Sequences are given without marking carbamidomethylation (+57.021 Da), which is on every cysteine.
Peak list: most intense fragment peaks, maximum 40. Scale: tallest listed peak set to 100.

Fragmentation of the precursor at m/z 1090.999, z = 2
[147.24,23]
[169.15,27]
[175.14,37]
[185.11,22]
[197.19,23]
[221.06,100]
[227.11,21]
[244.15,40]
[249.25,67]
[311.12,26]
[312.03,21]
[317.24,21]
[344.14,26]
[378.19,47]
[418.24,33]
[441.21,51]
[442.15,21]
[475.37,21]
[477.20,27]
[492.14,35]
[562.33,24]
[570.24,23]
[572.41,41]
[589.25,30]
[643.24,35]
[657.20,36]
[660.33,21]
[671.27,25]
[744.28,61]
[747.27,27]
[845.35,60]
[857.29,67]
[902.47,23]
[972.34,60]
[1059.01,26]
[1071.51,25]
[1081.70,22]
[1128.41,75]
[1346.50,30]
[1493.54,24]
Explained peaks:
175.14,y1 +R
441.21,y3 +HE
570.24,y4 +E
657.20,y5 +S
744.28,y6 +S
857.29,y7 +L
972.34,y8 +D
1071.51,y9 +V
1128.41,y10 +G
1346.50,y11 +W[Dioxidation]
1493.54,y12 +F
747.27,y12^2+
845.35,y14^2+ +PV
902.47,y15^2+ +N
249.25,b2 +TF
378.19,b3 +E
492.14,b4 +N
589.25,b5 +P
475.37,b4-17
671.27,b6-17
221.06,a2
660.33,a6
1081.70,parent-18^2+
442.15,y3 M+1
Call: TFENPVFW[Dioxidation]GVDLSSEHER (confidence 90%)
Molecular formula: C97H137N25O33
Explained intensity: 69%
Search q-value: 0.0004
Order not shown by the fragments: T1-F2, H16-E17

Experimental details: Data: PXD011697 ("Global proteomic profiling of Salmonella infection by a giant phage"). The sample was sourced from Salmonella phage SPN3US. Sample conditions: material: cells; medium: M9CA medium with glucose. The protease used was trypsin. The peptides were measured on Orbitrap Fusion Lumos. The fragment scans are low resolution (about ±0.5 m/z).